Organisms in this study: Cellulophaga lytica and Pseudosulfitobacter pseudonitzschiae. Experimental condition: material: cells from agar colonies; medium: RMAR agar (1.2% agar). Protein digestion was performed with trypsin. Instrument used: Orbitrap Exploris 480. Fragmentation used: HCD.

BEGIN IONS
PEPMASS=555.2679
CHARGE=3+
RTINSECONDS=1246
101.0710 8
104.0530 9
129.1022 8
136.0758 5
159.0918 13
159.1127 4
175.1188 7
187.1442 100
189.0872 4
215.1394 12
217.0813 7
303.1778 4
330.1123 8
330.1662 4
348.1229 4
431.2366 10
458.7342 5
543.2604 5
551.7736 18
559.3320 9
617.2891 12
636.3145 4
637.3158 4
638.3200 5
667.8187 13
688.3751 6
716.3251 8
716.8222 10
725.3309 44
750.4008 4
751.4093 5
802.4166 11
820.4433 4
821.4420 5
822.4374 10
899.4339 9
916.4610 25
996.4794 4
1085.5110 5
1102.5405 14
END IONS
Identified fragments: 175.1188: y1 +R, 303.1778: y2 +Q, 431.2366: y3 +Q, 559.3320: y4 +K, 688.3751: y5 +E, 802.4166: y6 +N, 916.4610: y7 +N, 458.7342: y7++, 1102.5405: y8 +W, 551.7736: y8++, 667.8187: y10++ +TM, 725.3309: y11++ +D, 215.1394: b2 +TI, 330.1662: b3 +D, 617.2891: b10++, 899.4339: y7-NH3, 1085.5110: y8-NH3, 543.2604: y8-NH3++, 716.3251: y11-H2O++, 716.8222: y11-NH3++, 187.1442: a2, 189.0872: int DT-CO, 217.0813: int DT, 330.1123: int DTM-H2O, 348.1229: int DTM, 101.0710: Imm-Q, 104.0530: Imm-M, 159.0918: Imm-W
First choice: TIDTMWNNEKQQR
Conf.: 99%
Formula: C69H110N22O24S
Calculated mass: 1662.7784 Da
Mass error: +2.1 ppm
Intensity explained: 86%
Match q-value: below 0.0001
Protein match: RmuC-domain protein (Celly_0157, F0RGG7)
Protein positions: 347-359
Protein's organism: Cellulophaga lytica
Observed mass: 1662.782 Da